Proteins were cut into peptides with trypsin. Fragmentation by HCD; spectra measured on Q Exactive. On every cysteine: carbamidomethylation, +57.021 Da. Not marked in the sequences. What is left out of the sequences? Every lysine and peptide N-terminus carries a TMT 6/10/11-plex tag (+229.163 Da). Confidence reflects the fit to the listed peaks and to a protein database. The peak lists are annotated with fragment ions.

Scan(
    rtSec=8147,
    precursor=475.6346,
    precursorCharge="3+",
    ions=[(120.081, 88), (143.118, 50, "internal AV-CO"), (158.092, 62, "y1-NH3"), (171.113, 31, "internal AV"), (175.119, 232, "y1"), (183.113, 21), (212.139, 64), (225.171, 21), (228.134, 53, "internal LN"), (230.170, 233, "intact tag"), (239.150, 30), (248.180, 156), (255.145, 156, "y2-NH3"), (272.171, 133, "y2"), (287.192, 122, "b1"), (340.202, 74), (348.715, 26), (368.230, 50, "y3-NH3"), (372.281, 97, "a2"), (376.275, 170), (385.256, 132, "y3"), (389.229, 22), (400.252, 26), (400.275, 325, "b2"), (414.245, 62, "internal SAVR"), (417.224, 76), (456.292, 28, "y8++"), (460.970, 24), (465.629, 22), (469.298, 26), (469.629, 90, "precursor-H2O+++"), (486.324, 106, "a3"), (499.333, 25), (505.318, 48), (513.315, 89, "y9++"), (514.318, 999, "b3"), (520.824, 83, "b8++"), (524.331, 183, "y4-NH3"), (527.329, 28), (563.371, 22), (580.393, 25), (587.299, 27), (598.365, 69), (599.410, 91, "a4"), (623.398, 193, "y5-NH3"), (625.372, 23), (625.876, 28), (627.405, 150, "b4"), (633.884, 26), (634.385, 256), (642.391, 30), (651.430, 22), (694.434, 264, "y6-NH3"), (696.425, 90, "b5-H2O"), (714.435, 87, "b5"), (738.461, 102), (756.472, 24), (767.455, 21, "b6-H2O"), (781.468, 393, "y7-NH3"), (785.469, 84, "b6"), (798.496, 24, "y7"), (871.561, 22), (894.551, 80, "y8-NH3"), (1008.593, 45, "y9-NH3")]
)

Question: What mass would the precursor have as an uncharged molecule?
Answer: Multiplying (m/z − 1.00728) by 3 gives a neutral mass of 1423.882 Da.

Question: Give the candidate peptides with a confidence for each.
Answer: GLNISAVRLPR
Confidence: confident